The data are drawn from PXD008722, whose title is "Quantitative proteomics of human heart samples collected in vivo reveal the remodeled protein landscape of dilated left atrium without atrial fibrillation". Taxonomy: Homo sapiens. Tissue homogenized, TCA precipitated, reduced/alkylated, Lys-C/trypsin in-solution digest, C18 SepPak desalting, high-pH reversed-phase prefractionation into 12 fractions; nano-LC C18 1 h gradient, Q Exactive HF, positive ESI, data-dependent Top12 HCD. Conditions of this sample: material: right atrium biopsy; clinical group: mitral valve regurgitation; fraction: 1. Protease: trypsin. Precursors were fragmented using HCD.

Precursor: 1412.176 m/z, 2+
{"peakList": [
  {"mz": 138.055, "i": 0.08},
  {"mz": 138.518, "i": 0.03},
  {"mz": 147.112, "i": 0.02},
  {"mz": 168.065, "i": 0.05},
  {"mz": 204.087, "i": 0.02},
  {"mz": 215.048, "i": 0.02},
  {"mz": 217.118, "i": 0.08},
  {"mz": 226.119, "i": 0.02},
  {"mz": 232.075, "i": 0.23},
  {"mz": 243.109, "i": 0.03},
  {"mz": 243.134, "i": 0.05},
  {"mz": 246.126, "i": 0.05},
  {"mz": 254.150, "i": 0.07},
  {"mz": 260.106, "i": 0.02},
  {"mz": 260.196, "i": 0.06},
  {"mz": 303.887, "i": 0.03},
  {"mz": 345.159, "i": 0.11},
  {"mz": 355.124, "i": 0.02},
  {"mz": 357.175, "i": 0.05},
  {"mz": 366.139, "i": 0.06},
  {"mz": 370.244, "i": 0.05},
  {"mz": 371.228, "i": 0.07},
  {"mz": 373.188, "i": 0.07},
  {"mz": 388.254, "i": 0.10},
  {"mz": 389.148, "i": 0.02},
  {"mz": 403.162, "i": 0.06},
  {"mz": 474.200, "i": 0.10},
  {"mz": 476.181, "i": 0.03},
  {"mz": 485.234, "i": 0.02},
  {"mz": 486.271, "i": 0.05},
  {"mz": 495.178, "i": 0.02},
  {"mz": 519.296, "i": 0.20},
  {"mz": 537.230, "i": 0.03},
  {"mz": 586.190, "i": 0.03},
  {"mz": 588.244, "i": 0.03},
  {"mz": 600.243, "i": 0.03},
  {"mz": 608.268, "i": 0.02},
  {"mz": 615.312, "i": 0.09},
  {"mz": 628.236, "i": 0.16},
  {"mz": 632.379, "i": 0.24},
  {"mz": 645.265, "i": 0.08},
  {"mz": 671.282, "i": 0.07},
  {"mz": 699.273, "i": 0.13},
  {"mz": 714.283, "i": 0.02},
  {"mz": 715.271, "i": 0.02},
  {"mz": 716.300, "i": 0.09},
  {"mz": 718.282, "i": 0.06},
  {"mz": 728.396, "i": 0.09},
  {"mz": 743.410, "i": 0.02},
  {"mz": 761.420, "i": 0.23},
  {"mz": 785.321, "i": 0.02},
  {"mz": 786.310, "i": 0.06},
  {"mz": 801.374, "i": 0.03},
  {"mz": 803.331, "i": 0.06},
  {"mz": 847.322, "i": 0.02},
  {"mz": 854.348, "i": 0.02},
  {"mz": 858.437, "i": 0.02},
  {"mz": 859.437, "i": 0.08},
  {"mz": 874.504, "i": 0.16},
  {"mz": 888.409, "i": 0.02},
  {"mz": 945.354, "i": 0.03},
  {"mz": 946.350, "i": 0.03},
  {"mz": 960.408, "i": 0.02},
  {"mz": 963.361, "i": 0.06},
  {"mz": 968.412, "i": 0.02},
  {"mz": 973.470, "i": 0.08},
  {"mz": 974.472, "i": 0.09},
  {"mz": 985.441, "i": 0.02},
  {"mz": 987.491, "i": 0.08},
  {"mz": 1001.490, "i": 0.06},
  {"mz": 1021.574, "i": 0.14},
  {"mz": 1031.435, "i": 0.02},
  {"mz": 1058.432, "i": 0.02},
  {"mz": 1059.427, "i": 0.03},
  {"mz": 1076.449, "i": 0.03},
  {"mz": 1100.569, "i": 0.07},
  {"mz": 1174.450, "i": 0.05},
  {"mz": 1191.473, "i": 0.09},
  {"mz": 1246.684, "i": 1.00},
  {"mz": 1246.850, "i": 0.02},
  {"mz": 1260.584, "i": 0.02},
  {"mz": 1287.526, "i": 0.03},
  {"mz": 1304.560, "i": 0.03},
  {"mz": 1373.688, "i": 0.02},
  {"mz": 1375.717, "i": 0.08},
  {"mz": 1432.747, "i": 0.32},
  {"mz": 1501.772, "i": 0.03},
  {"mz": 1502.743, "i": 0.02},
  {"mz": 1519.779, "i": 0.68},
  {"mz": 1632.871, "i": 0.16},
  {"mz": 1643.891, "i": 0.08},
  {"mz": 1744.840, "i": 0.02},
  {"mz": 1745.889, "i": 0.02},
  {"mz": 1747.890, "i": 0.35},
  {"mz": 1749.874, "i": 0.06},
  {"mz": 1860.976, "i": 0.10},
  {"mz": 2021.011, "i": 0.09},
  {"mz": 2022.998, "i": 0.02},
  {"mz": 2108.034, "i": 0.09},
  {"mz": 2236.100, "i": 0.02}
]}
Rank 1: AC[Carbamidomethyl]IENGASC[Carbamidomethyl]IDISGEPQFLELMQLK - 99%
PTMs: carbamidomethylation on C2 and carbamidomethylation on C9 | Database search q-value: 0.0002 | Protein: Saccharopine dehydrogenase-like oxidoreductase (SCCPDH, Q8NBX0) | Protein positions: 112-136
Annotated peaks: 147.112: y_1, 260.196: y_2, 388.254: y_3, 519.296: y_4, 632.379: y_5, 761.420: y_6, 874.504: y_7, 1021.574: y_8, 1246.684: y_10, 1375.717: y_11, 1432.747: y_12, 1519.779: y_13, 1632.871: y_14, 1747.890: y_15, 1860.976: y_16, 2021.011: y_17, 2108.034: y_18, 2236.100: y_20, 232.075: b_2, 345.159: b_3, 474.200: b_4, 588.244: b_5, 645.265: b_6, 716.300: b_7, 803.331: b_8, 963.361: b_9, 1076.449: b_10, 1191.473: b_11, 1304.560: b_12, 370.244: y_3-H2O, 371.228: y_3-NH3, 743.410: y_6-H2O, 1501.772: y_13-H2O, 1502.743: y_13-NH3, 628.236: b_6-NH3, 699.273: b_7-NH3, 785.321: b_8-H2O, 786.310: b_8-NH3, 945.354: b_9-H2O, 1058.432: b_10-H2O, 1059.427: b_10-NH3, 1174.450: b_11-NH3, 1287.526: b_12-NH3, 226.119: int PQ, 243.109: int NGA, 243.134: int IE, 260.106: int MQ, 357.175: int IEN, 373.188: int PQF, 389.148: int C[Carbamidomethyl]ID, 403.162: int C[Carbamidomethyl]IE, 476.181: int SC[Carbamidomethyl]ID, 486.271: int PQFL, 615.312: int PQFLE, 728.396: int PQFLEL, 946.350: b_9-H2O iso1